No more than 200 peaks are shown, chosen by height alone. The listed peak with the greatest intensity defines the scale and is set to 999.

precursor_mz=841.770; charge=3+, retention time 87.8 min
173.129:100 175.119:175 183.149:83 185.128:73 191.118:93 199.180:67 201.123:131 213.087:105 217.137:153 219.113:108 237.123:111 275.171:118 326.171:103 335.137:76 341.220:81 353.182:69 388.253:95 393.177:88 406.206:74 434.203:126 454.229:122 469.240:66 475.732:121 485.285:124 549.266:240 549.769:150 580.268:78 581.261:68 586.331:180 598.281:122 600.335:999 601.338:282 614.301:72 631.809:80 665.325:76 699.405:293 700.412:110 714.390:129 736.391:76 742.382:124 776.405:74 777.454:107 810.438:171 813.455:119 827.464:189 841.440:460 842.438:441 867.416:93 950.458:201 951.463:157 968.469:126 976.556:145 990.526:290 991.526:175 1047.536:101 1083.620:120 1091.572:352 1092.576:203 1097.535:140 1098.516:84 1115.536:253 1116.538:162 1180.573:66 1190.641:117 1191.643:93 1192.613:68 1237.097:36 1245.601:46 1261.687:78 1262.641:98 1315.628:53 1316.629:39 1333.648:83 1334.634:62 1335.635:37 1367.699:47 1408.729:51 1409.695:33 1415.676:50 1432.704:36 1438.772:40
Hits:
  QGPSVEPTATFFAVTYQVPDIQK (prob. 0.90)
Mods: none
Chemical formula: C116H175N27O36
Theoretical neutral mass: 2522.2693 Da
Intensity explained: 59%
Backbone bonds with an ion: 14 of 22
From protein: RIKEN cDNA 2900026A02 gene (2900026A02Rik, A0A1B0GR85)
Position in protein: 989-1011
Protein's organism: Mus musculus
Precursor neutral mass: 2522.288 Da
Fragment ions:
m/z 275.171: y2 +QK
m/z 388.253: y3 +I
m/z 600.335: y5 +PD
m/z 699.405: y6 +V
m/z 827.464: y7 +Q
m/z 990.526: y8 +Y
m/z 1091.572: y9 +T
m/z 1190.641: y10 +V
m/z 1261.687: y11 +A
m/z 1408.729: y12 +F
m/z 469.240: b5
m/z 598.281: b6 +E
m/z 867.416: b9 +PTA
m/z 968.469: b10 +T
m/z 1115.536: b11 +F
m/z 1333.648: b13 +FA
m/z 1432.704: b14 +V
m/z 810.438: y7-NH3
m/z 580.268: b6-H2O
m/z 581.261: b6-NH3
m/z 950.458: b10-H2O
m/z 1097.535: b11-H2O
m/z 1098.516: b11-NH3
m/z 1315.628: b13-H2O
m/z 1415.676: b14-NH3
m/z 173.129: int(VT-CO)
m/z 191.118: int(FA-CO)
m/z 201.123: int(VT)
m/z 213.087: int(PD)
m/z 219.113: int(FA)
m/z 326.171: int(VEP)
m/z 393.177: int(TYQ)
m/z 454.229: int(PDIQ)
m/z 665.325: int(PTATFF)
m/z 601.338: y5 13C
m/z 700.412: y6 13C
m/z 951.463: b10-H2O 13C
m/z 991.526: y8 13C
m/z 1092.576: y9 13C
m/z 1116.538: b11 13C
m/z 1191.643: y10 13C
m/z 1316.629: b13-H2O 13C

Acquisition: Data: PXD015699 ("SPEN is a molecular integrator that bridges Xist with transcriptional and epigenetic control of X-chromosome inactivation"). The material is from Mus musculus. The protease here was trypsin. How were the spectra acquired? On Q Exactive HF-X, using HCD.